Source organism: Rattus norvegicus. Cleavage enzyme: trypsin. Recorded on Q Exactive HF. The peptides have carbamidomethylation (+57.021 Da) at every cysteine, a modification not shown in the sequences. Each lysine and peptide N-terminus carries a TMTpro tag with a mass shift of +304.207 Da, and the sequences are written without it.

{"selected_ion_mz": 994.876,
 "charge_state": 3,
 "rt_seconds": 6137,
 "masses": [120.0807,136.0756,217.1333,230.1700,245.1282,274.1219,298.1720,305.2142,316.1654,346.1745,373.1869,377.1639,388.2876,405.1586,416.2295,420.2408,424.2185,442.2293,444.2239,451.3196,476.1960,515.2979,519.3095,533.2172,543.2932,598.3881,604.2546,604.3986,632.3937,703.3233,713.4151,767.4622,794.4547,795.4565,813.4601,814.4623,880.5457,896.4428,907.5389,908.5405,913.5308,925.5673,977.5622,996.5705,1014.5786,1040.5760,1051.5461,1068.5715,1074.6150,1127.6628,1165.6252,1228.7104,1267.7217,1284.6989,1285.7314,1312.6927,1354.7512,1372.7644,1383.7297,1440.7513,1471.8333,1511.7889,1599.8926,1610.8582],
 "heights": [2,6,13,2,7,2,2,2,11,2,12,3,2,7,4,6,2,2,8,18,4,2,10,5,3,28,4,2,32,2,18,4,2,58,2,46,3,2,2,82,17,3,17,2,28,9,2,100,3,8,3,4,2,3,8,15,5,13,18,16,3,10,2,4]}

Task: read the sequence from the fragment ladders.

Neutral mass 2981.606 Da (precursor m/z 994.876, 3+).

y ladder (C-terminus first), start = water + proton (19.018):
y1 451.3196: +432.3018 = K(+304.21)
y2 598.3881: +147.0685 = F
y3 713.4151: +115.0270 = D
y4 814.4623: +101.0472 = T
y5 913.5308: +99.0685 = V
y6 1014.5786: +101.0478 = T
y7 1127.6628: +113.0842 = L/I
y8 1228.7104: +101.0476 = T
y9 1285.7314: +57.0210 = G
y10 1372.7644: +87.0330 = S
y11 1471.8333: +99.0689 = V
y? 1599.8926: +128.0593 = maybe Q, or A + G; order not shown
MH+ minus the last y ion: 1382.72 = residues not identified by this step

For the b series, read from the N-terminus and start from a proton (1.007):
b1 420.2408: +419.2335 = D with the terminal +304.21
b2 519.3095: +99.0687 = V
b3 632.3937: +113.0842 = L/I
b4 795.4565: +163.0628 = Y
b5 908.5405: +113.0840 = L/I
b6 1068.5715: +160.0310 = C(+57.02)
b7 1165.6252: +97.0537 = P
b8 1312.6927: +147.0675 = F
b9 1383.7297: +71.0370 = A
b10 1440.7513: +57.0216 = G
b11 1511.7889: +71.0376 = A
b12 1610.8582: +99.0693 = V

For the matched peptide, DVIYICPFAGAVSGTLTVTDFK, the calculated mass is 2981.607 Da. Note that the steps do not separate L from I.

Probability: 0.99
Ions assigned: 451.32 = y1; 598.39 = y2; 713.42 = y3; 814.46 = y4; 913.53 = y5; 1014.58 = y6; 1127.66 = y7; 1228.71 = y8; 1285.73 = y9; 1372.76 = y10; 1471.83 = y11; 1599.89 = y13; 420.24 = b1; 519.31 = b2; 632.39 = b3; 795.46 = b4; 908.54 = b5; 1068.57 = b6; 1165.63 = b7; 1312.69 = b8; 1383.73 = b9; 1440.75 = b10; 1511.79 = b11; 1610.86 = b12; 996.57 = y6-18; 1267.72 = y9-18; 1354.75 = y10-18; 604.40 = a3; 767.46 = a4; 880.55 = a5; 1040.58 = a6; 1284.70 = a8; 217.13 = internal PF-28; 245.13 = internal PF; 274.12 = internal IC; 316.17 = internal PFA; 373.19 = internal PFAG; 405.16 = internal CPF; 444.22 = internal PFAGA; 476.20 = internal CPFA; 543.29 = internal PFAGAV; 120.08 = F immonium; 136.08 = Y immonium; 305.21 = whole tag